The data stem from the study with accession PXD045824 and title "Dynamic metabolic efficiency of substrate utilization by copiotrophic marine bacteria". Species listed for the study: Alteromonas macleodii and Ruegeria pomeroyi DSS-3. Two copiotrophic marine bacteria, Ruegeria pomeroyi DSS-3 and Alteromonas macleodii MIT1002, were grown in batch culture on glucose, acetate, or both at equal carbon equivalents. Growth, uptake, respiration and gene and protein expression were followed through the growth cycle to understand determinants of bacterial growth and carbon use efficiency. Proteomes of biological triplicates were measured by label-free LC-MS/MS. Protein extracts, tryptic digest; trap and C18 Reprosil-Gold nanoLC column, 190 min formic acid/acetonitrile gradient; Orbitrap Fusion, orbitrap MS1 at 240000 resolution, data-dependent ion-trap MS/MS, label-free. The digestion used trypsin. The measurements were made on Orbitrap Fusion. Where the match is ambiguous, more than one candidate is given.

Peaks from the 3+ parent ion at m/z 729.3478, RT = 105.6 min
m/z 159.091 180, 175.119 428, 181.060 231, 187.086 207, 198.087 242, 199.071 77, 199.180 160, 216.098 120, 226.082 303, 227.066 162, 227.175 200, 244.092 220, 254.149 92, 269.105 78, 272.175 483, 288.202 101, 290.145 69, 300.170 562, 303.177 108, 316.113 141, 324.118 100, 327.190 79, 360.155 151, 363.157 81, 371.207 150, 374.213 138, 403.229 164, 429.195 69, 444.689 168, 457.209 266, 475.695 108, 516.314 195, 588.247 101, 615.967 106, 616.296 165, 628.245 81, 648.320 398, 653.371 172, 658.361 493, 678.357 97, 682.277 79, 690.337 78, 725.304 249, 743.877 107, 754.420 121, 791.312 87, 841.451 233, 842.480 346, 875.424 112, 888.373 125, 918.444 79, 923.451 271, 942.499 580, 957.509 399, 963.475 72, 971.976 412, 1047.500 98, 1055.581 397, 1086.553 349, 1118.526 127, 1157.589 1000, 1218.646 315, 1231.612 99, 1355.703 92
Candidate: QDPPFDMHYITSTHLLDR
How sure: 99%
Not ruled out: none found
Modified residues: none
Bonds covered: 14 of 17
Source protein: Glutathione synthetase (gshB, Q5LWE1)
Taxon: Ruegeria pomeroyi
Order not shown by the fragments: Q1-D2, P4-D6
Identified fragments:
m/z 159.091 180 = ?, 175.119 428 = y1, 181.060 231 = ?, 187.086 207 = ?, 198.087 242 = ?, 199.071 77 = ?, 199.180 160 = ?, 216.098 120 = a2, 226.082 303 = b2-H2O, 227.066 162 = b2-NH3, 227.175 200 = ?, 244.092 220 = b2, 254.149 92 = ?, 269.105 78 = ?, 272.175 483 = ?, 288.202 101 = ?, 290.145 69 = y2, 300.170 562 = ?, 303.177 108 = ?, 316.113 141 = ?, 324.118 100 = b3-NH3, 327.190 79 = y5^2, 360.155 151 = internal PFD, 363.157 81 = ?, 371.207 150 = ?, 374.213 138 = ?, 403.229 164 = y3, 429.195 69 = ?, 444.689 168 = ?, 457.209 266 = internal DPPF, 475.695 108 = b8-H2O^2, 516.314 195 = y4, 588.247 101 = internal PPFDM, 615.967 106 = y15^3, 616.296 165 = y15^3+i, 628.245 81 = ?, 648.320 398 = y16^3, 653.371 172 = y5, 658.361 493 = ?, 678.357 97 = y11^2, 682.277 79 = b6-H2O, 690.337 78 = ?, 725.304 249 = internal PPFDMH, 743.877 107 = y12^2, 754.420 121 = y6, 791.312 87 = internal PFDMHY, 841.451 233 = y7, 842.480 346 = ?, 875.424 112 = ?, 888.373 125 = ?, 918.444 79 = ?, 923.451 271 = y15^2, 942.499 580 = y8, 957.509 399 = ?, 963.475 72 = ?, 971.976 412 = y16^2, 1047.500 98 = ?, 1055.581 397 = y9, 1086.553 349 = ?, 1118.526 127 = ?, 1157.589 1000 = ?, 1218.646 315 = y10, 1231.612 99 = ?, 1355.703 92 = y11
Further peaks fit a co-eluting peptide: LWAEDIAGNIAGAR [z=2] - 300.170 b2, 303.177 y3, 371.207 b3, 374.213 y4, 658.361 y7, 842.480 y9, 957.509 y10, 1086.553 y11, 1157.589 y12